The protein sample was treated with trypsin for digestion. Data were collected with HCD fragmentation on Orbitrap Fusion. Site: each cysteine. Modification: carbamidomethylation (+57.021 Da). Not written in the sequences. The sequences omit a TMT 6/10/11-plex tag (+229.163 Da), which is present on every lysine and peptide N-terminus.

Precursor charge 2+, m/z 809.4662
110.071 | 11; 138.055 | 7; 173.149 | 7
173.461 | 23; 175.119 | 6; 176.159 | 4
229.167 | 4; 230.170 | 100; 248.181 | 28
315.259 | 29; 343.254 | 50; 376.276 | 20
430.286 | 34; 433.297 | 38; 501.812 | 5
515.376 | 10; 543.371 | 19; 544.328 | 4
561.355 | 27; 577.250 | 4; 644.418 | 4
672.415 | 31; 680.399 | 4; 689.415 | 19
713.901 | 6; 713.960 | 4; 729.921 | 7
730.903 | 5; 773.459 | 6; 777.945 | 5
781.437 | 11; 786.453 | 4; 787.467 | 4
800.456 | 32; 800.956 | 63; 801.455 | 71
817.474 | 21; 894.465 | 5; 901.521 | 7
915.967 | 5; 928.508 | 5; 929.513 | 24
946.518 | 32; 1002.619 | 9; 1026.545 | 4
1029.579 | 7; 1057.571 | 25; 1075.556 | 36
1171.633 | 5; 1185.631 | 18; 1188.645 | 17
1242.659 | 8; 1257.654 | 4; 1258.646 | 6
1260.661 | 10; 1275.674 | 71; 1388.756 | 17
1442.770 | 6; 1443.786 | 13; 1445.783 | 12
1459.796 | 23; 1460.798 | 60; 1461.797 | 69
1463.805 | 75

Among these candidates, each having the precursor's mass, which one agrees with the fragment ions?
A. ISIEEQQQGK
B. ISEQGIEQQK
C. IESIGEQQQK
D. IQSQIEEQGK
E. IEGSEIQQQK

Best fit: A
Counting the matched b and y ions gives 18 for A, 6 for B, 6 for C, 8 for D and 4 for E.

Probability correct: 99%
Peak annotations: 230.170 [tag ion], 315.259 [a1], 343.254 [b1], 376.276 [y1], 430.286 [b2], 433.297 [y2], 515.376 [a3], 543.371 [b3], 544.328 [y3-NH3], 561.355 [y3], 644.418 [a4], 672.415 [b4], 689.415 [y4], 773.459 [a5], 800.456 [p-H2O 2+], 800.956 [p-NH3 2+], 801.455 [b5], 817.474 [y5], 901.521 [a6], 928.508 [y6-H2O], 929.513 [b6], 946.518 [y6], 1029.579 [a7], 1057.571 [b7], 1075.556 [y7], 1185.631 [b8], 1188.645 [y8], 1242.659 [b9], 1257.654 [y9-H2O], 1258.646 [y9-NH3], 1275.674 [y9]